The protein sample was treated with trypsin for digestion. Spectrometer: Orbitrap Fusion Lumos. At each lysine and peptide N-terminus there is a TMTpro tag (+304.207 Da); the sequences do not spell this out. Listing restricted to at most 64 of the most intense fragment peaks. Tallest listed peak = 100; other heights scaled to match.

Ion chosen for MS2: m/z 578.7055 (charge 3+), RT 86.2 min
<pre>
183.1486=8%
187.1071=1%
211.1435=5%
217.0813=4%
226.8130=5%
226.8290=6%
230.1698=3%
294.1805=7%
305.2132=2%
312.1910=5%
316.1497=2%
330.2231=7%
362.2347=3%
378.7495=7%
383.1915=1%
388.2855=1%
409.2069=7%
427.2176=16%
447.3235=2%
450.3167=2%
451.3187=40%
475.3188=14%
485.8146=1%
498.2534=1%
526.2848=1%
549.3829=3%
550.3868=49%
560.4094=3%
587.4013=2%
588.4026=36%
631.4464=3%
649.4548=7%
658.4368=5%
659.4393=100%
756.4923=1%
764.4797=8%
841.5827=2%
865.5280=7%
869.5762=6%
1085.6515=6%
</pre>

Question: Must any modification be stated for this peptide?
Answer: No modifications to list.

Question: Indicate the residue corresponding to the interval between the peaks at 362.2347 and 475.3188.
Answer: They sit 113.0841 apart, and that matches leucine or isoleucine (L/I) (residue mass 113.0841).

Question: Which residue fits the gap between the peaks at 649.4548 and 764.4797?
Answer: The spacing of 115.0249 matches aspartate (D), whose residue mass is 115.0269.

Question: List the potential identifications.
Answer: GLLAPITDVVK (confident)

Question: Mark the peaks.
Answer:
183.1486	int(PI-CO)
211.1435	int(PI)
217.0813	int(TD)
294.1805	int(PIT-H2O)
305.2132	cleaved tag
312.1910	int(PIT)
316.1497	int(TDV)
362.2347	b1+
427.2176	int(PITD)
447.3235	a2+
451.3187	y1+
475.3188	b2+
526.2848	int(PITDV)
550.3868	y2+
560.4094	a3+
588.4026	b3+
631.4464	y3-H2O+
649.4548	y3+
659.4393	b4+
756.4923	b5+
764.4797	y4+
841.5827	a6+
865.5280	y5+
869.5762	b6+
1085.6515	b8+

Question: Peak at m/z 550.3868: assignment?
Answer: The m/z 550.3868 peak is y2+, meaning the last 2 residues (VK), charge 1+.

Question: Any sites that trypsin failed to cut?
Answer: No.